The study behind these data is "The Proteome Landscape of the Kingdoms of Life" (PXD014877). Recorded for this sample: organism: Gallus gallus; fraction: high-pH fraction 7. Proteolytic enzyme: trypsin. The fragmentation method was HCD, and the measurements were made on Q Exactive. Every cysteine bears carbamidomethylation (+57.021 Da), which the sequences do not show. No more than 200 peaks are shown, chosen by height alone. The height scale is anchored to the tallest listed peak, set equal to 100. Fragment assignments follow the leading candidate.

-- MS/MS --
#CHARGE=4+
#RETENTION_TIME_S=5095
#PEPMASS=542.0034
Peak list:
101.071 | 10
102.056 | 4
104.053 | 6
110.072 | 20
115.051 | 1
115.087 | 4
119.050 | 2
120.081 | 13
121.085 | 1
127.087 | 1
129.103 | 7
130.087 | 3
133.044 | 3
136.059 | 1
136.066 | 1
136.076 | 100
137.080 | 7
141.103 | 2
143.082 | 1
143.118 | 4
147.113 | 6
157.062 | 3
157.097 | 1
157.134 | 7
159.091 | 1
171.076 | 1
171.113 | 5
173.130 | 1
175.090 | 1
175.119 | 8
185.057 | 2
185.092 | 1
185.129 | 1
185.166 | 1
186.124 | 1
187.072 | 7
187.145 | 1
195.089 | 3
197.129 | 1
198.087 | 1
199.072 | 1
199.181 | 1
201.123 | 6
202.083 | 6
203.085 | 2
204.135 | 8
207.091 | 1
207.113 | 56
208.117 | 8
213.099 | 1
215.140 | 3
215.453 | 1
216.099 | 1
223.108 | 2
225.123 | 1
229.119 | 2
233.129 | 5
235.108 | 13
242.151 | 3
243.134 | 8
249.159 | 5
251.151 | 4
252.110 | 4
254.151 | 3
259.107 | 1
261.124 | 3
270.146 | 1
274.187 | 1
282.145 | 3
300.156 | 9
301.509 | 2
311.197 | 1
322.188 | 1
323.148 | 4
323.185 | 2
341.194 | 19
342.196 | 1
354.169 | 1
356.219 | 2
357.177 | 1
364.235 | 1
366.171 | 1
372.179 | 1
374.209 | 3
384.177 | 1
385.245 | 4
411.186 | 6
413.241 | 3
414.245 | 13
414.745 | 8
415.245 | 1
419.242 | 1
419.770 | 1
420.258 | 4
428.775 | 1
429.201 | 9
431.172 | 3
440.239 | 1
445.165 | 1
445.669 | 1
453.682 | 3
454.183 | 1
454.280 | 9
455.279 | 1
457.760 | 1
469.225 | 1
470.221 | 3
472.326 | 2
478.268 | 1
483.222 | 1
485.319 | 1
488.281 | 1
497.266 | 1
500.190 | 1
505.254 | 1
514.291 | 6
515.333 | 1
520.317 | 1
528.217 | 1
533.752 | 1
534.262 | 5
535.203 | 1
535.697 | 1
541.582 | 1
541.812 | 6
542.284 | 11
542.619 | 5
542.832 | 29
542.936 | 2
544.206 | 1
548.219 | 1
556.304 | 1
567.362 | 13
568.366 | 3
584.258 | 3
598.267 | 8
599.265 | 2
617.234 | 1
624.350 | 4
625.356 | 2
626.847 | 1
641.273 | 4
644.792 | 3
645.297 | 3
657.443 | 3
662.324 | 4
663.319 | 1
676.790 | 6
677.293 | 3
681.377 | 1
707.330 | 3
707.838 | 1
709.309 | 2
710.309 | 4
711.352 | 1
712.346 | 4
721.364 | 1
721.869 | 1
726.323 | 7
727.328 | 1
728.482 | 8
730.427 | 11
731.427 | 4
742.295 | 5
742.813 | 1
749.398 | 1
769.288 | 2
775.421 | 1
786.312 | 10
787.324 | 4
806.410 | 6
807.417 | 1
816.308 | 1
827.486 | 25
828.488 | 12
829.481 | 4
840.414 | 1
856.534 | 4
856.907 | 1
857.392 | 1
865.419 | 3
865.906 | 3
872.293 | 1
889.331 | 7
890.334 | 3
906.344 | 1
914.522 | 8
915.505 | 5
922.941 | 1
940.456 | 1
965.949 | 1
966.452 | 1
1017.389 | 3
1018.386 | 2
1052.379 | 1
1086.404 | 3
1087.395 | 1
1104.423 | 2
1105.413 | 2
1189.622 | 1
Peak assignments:
- 147.113: y1 +K
- 204.135: y2 +G
- 341.194: y3 +H
- 454.280: y4 +L
- 567.362: y5 +L
- 730.427: y6 +Y
- 827.486: y7 +P
- 414.245: y7++
- 914.522: y8 +S
- 457.760: y8++
- 1189.622: y10 +FQ
- 721.364: y12++ +HD
- 865.419: y14++ +CQ
- 965.949: y16++ +SN
- 235.108: b2 +AY
- 431.172: b7++
- 129.103: y1-H2O
- 130.087: y1-NH3
- 186.124: y2-H2O
- 323.185: y3-H2O
- 856.907: y14-NH3++
- 617.234: b10-H2O++
- 207.113: a2
- 157.097: internal SP-CO
- 185.092: internal SP
- 195.089: internal HG
- 198.087: internal QS-H2O
- 202.083: internal SN
- 216.099: internal QS
- 233.129: internal PY-CO
- 251.151: internal LH
- 261.124: internal PY
- 364.235: internal LLH
- 374.209: internal PYL
- 624.350: internal PYLLH
- 681.377: internal PYLLHG
- 101.071: immonium Q
- 110.072: immonium H
- 120.081: immonium F
- 133.044: immonium C(cam)
- 136.076: immonium Y
- 121.085: immonium F M+1
- 137.080: immonium Y M+1
- 203.085: internal SN M+1
- 208.117: a2 M+1
- 342.196: y3 M+1
- 414.745: y7++ M+1
- 415.245: y7++ M+2
- 455.279: y4 M+1
- 568.366: y5 M+1
- 625.356: internal PYLLH M+1
- 721.869: y12++ M+1
- 731.427: y6 M+1
- 828.488: y7 M+1
- 966.452: y16++ M+1
Proposed sequence: AYSNCQHDFQSPYLLHGK 99%
Modifications: only the fixed ones
Molecular formula: C96H137N27O29S
Intensity explained: 51%
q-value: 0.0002
Protein match: MICOS complex subunit MIC10 (MINOS1, A0A8V0ZF20)
Residues: 55-72
Protein's organism: Gallus gallus
Observed mass: 2163.984 Da
Residues the ladder does not order: A1-Y2, S3-N4, C5-Q6, F9-Q10